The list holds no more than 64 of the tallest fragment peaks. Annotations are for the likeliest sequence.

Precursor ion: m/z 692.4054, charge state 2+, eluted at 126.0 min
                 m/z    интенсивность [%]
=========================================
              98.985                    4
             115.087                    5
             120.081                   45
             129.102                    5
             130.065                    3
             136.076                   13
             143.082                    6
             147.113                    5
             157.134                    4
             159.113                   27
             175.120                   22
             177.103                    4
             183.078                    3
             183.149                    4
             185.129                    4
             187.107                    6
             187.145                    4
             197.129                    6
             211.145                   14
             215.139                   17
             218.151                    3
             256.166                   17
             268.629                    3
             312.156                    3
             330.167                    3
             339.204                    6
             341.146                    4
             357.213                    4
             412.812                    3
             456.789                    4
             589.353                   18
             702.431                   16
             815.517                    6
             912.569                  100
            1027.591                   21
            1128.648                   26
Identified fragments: 175.120 is y1 | 589.353 is y5 | 702.431 is y6 | 815.517 is y7 | 912.569 is y8 | 456.789 is y8 2+ | 1027.591 is y9 | 1128.648 is y10 | 143.082 is b2 | 256.166 is b3 | 357.213 is b4 | 339.204 is b4-H2O | 115.087 is a2 | 157.134 is internal AI-CO | 183.149 is internal PL-CO | 185.129 is internal AI | 187.145 is internal IT-CO | 197.129 is internal IT-H2O | 211.145 is internal PL | 215.139 is internal IT | 312.156 is internal ITD-H2O | 330.167 is internal ITD
Possible peptides: {"AAITDPLIAMLVR": 0.99}
Elemental formula: C62H110N16O17S
Backbone bonds with an ion: 8 of 12
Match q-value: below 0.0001
Taxon: Paracoccus denitrificans
Neutral mass: 1382.796 Da
Stretches of unproven order: A9-V12

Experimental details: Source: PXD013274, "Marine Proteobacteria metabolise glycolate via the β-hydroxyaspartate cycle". Sample: Paracoccus denitrificans PD1222. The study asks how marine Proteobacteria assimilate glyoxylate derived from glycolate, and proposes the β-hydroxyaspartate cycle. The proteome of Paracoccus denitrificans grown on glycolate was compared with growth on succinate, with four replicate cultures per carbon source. Recorded for this sample: strain: PD1222; material: cells; time: mid-exponential phase; extract: SDS lysate, tryptic peptides (SP3). Proteins were digested with trypsin. These spectra were measured on Q Exactive.